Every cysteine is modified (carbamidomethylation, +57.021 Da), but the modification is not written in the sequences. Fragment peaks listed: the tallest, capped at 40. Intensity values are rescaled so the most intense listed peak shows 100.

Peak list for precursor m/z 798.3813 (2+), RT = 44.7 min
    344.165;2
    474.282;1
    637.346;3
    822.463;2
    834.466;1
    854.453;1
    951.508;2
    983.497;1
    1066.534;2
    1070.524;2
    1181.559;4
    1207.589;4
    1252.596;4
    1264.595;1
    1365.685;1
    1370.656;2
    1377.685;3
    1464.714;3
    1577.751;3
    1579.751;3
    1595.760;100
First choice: (+27.99)-TNASNEEGKYWLR
Conf.: very low
Alternative assignments: none found
Interpreted peaks:
* 637.346 = y4
* 822.463 = y6
* 951.508 = y7
* 474.282 = y3
* 1264.595 = y10-NH3

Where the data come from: The analysed material came from Chryseobacterium nematophagum. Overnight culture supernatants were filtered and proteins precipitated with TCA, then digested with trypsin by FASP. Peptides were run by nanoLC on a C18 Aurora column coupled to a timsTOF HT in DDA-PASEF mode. Conditions of this sample: material: culture supernatant (secreted proteins); genotype: wild type; time: overnight culture; extract: TCA precipitation. Digestion was done with trypsin. The instrument in this experiment was timsTOF HT.